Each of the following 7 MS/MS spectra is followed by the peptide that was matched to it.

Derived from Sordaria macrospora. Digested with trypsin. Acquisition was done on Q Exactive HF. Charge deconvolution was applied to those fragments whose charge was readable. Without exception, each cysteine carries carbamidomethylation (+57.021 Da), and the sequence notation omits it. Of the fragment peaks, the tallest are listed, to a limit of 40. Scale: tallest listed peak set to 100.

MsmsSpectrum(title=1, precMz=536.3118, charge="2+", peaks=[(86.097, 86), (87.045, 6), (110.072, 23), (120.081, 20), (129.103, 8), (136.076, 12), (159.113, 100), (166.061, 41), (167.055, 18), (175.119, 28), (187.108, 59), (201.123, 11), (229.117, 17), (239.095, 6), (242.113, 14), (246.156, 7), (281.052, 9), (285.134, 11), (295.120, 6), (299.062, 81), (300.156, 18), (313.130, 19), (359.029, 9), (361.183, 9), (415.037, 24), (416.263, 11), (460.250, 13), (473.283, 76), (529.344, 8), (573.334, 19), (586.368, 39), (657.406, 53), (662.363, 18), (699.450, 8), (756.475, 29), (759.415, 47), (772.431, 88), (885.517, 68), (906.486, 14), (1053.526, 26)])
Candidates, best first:
- SVIDALGGIAR	0.99
Elemental formula: C46H82N14O15
Intensity explained: 57%
Bonds covered: 8 of 10
Organism: Sordaria macrospora
Annotated peaks:
a2: 159.113
y8: 772.431
L/I immonium: 86.097
y5: 473.283
y9: 885.517
b2: 187.108
y7: 657.406
y6: 586.368
y1: 175.119
IDA internal: 300.156
ID internal: 229.117
ID-CO internal: 201.123
y4: 416.263
y2: 246.156

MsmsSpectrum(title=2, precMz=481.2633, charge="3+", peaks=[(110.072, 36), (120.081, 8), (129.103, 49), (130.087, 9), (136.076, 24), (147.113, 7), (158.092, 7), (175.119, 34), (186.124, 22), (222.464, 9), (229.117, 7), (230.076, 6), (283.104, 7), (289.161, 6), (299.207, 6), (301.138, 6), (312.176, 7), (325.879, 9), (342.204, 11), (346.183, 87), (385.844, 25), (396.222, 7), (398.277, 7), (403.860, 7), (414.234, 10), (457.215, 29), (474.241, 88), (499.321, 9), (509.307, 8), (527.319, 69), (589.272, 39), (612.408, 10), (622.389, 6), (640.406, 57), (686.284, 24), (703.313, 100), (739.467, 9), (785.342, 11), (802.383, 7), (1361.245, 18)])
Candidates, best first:
- GKVEILVNDQGNR	0.99
Elemental formula: C60H104N20O21
Intensity explained: 74%
Bonds covered: 10 of 12
Organism: Sordaria macrospora
Annotated peaks:
y6: 703.313
y4: 474.241
y3: 346.183
b5: 527.319
b6: 640.406
y5: 589.272
y1: 175.119
y4-NH3: 457.215
y6-NH3: 686.284
b2: 186.124
VEI internal: 342.204
y7-NH3: 785.342
a6: 612.408
b4: 414.234
b7: 739.467
a5: 499.321
b5-H2O: 509.307
y7: 802.383
y1-NH3: 158.092
b4-H2O: 396.222
VE internal: 229.117
b6-H2O: 622.389
ND internal: 230.076
y2: 289.161

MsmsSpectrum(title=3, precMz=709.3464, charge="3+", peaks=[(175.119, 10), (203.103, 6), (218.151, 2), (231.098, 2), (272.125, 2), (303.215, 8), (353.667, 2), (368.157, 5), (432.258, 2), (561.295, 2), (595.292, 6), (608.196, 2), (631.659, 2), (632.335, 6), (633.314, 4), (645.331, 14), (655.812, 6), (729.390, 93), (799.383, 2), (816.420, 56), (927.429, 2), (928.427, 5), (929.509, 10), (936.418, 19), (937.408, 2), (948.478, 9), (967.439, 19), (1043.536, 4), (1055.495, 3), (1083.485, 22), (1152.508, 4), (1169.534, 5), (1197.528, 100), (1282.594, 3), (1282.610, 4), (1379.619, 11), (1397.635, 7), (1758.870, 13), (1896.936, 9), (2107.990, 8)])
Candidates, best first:
- TEHARPEDFNISPAEEKR	0.99
Elemental formula: C90H140N28O32
Intensity explained: 83%
Bonds covered: 13 of 17
Organism: Sordaria macrospora
Annotated peaks:
b10: 1197.528
y6: 729.390
y7: 816.420
b9: 1083.485
b8: 936.418
y15: 1758.870
b12-H2O: 1379.619
y8: 929.509
y1: 175.119
y16 2+: 948.478
y2: 303.215
b12: 1397.635
y5: 632.335
b11 2+: 655.812
b5: 595.292
a2: 203.103
a10: 1169.534
b3: 368.157
y9: 1043.536
a9: 1055.495
b2: 231.098
y3: 432.258
y4: 561.295
y7-NH3: 799.383

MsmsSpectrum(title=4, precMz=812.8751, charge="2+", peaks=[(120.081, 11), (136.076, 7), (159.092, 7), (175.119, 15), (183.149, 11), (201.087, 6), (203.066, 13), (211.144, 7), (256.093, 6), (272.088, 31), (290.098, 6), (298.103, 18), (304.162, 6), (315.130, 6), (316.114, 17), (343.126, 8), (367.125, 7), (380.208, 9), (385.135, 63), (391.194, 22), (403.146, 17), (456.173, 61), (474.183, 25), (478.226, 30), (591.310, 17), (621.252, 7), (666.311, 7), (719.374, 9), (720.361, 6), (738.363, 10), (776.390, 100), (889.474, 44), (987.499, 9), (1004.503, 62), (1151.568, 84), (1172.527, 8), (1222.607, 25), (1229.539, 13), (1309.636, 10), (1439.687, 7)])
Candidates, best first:
- [+42.0106]-ASDSAFDIGQLSSER	0.99
Elemental formula: C67H105N19O28
Intensity explained: 85%
Bonds covered: 13 of 14
Organism: Sordaria macrospora
Annotated peaks:
y7: 776.390
y10: 1151.568
b4-H2O: 385.135
y9: 1004.503
b5-H2O: 456.173
y8: 889.474
SDS-H2O internal: 272.088
y4: 478.226
y11: 1222.607
b5: 474.183
y3: 391.194
b3-H2O: 298.103
b3: 316.114
b4: 403.146
y5: 591.310
y1: 175.119
SD internal: 203.066
F immonium: 120.081
y12: 1309.636
y6: 719.374
b6: 621.252
b2: 201.087
SDS internal: 290.098
y2: 304.162

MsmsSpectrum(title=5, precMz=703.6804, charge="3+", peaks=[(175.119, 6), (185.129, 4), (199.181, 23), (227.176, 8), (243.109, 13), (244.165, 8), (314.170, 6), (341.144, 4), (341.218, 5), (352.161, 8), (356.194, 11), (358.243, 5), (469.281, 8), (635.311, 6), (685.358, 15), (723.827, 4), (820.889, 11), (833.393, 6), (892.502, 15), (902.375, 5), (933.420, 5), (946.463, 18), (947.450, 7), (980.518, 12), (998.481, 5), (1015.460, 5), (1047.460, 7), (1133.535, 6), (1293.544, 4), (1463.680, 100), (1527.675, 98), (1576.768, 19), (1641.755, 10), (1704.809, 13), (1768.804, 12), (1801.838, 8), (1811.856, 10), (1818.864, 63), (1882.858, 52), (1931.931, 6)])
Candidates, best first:
- LLNQLPHGERDEFTHM[+15.9949]R	0.90
Elemental formula: C90H141N29O28S
Intensity explained: 70%
Bonds covered: 7 of 16
Organism: Sordaria macrospora
Annotated peaks:
y12-CH4SO: 1463.680
y12: 1527.675
y15-CH4SO: 1818.864
y15: 1882.858
a2: 199.181
y13-CH4SO: 1576.768
y14-CH4SO: 1704.809
y14: 1768.804
y13 2+: 820.889
LNQ internal: 356.194
b2: 227.176
b4: 469.281
y1: 175.119
y15-NH3 2+: 933.420
y16 2+: 998.481
b3: 341.218
y10: 1293.544

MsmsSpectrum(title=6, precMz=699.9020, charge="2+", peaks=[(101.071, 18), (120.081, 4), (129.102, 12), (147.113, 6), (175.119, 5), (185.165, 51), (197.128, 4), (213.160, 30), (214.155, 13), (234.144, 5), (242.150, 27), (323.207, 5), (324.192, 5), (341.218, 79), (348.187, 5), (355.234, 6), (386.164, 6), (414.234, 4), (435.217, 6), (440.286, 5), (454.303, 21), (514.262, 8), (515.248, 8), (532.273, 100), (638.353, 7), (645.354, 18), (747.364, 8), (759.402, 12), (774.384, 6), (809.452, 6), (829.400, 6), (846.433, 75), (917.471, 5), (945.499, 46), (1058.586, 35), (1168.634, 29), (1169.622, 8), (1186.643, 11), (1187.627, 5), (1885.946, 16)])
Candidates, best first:
- VIQLVSNLPSNSK	0.99
Elemental formula: C61H107N17O20
Intensity explained: 90%
Bonds covered: 11 of 12
Organism: Sordaria macrospora
Annotated peaks:
y5: 532.273
b3: 341.218
y8: 846.433
a2: 185.165
y9: 945.499
y10: 1058.586
b2: 213.160
y11-H2O: 1168.634
IQ internal: 242.150
b4: 454.303
y6: 645.354
Q immonium: 101.071
IQ-CO internal: 214.155
y1-H2O: 129.102
y7: 759.402
y11: 1186.643
y5-NH3: 515.248
y11-NH3: 1169.622
y5-H2O: 514.262
PSNS internal: 386.164
y1: 147.113
y4: 435.217
y8-NH3: 829.400
IQL internal: 355.234
y2: 234.144
y3: 348.187
b3-NH3: 324.192
b3-H2O: 323.207
LVSN internal: 414.234

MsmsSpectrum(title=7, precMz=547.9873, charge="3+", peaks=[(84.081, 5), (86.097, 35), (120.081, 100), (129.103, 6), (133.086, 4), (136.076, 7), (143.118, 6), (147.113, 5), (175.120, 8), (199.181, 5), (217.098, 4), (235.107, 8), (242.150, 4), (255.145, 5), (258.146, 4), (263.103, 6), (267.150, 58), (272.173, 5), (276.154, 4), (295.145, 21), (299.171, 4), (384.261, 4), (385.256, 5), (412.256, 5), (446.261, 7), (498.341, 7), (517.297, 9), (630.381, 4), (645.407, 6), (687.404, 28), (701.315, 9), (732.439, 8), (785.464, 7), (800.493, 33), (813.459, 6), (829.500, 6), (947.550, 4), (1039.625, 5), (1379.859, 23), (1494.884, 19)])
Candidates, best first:
- FDAIRPIPSFLLPR	0.99
Elemental formula: C79H124N20O18
Intensity explained: 52%
Bonds covered: 10 of 13
Organism: Sordaria macrospora
Annotated peaks:
F immonium: 120.081
L/I immonium: 86.097
y12: 1379.859
y13: 1494.884
y6: 732.439
y1: 175.120
a2: 235.107
y4: 498.341
a7: 785.464
b7: 813.459
y7: 829.500
b2: 263.103
y5: 645.407
y3: 385.256
y9: 1039.625
y2: 272.173
y2-NH3: 255.145